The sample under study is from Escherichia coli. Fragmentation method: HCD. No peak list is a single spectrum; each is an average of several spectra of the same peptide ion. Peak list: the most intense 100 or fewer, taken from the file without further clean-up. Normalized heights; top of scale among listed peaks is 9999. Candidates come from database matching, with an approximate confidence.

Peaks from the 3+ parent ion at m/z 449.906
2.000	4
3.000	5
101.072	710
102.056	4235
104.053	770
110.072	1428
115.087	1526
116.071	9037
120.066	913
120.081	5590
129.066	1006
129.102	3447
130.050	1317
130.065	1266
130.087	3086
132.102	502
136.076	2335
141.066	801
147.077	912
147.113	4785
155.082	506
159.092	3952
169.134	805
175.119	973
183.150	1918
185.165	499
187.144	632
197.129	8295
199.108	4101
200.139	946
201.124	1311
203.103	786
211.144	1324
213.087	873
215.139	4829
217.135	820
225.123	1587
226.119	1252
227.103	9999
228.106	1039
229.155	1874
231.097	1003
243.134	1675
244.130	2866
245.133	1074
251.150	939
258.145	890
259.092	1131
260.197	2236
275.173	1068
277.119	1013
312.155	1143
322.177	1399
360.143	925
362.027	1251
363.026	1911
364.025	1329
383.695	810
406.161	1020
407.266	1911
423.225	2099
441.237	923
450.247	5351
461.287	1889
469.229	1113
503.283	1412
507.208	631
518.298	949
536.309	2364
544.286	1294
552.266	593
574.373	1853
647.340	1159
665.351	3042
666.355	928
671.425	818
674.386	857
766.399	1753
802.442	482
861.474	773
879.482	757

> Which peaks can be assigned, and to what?
102.06: a1, 120.08: imm. F, 129.10: y1-18, 130.09: y1-17, 147.11: y1, 215.14: a2, 225.12: b2-18, 243.13: b2, 260.20: y2, 322.18: b3-18, 360.14: int(TEE), 406.16: int(EEF), 407.27: y3, 441.24: a4, 469.23: b4, 507.21: int(TEEF), 518.30: y4-18, 536.31: y4, 544.29: y9-18(2+), 647.34: y5-18, 665.35: y5, 666.36: y5+i, 766.40: y6, 861.47: y7-18, 879.48: y7

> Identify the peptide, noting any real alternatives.
1) ELPELTEEFIK (prob. 99%)

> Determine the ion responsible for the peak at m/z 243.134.
It is b2 at m/z 243.134: the first 2 residues (EL), charge 1+.